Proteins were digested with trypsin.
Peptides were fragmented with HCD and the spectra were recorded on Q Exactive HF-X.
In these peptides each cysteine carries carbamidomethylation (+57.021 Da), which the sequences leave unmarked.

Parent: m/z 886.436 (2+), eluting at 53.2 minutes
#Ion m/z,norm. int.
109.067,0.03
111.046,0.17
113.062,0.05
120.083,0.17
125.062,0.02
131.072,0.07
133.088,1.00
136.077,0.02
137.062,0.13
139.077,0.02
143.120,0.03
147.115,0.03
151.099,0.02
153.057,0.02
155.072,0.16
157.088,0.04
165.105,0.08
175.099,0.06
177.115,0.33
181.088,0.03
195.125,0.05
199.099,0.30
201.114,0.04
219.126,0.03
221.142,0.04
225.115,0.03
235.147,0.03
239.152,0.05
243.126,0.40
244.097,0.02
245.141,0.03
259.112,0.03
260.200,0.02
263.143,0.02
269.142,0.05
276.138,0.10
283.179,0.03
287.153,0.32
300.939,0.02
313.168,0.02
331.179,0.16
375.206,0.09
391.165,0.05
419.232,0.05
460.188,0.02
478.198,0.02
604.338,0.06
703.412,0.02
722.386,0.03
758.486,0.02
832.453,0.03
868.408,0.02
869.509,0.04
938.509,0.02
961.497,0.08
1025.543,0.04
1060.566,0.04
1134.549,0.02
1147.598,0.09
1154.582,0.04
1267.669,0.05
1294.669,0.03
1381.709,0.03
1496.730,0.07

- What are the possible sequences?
  #1 FQDSFSVEEVSQEIK (confidence 0.99)

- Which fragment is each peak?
  120.08 [F immonium], 147.12 [y1], 259.11 [b2-NH3], 260.20 [y2], 276.14 [b2], 391.17 [b3], 460.19 [b4-H2O], 478.20 [b4], 604.34 [y5], 703.41 [y6], 832.45 [y7], 961.50 [y8], 1060.57 [y9], 1147.60 [y10], 1294.67 [y11], 1381.71 [y12], 1496.73 [y13]
Probable co-eluting peptide: VYSGVLESGSYVLNASK, 2+, precursor 886.97. Ions: 263.14 [b2], 419.23 [y4], 938.51 [y9], 1025.54 [y10], 1154.58 [y11], 1267.67 [y12]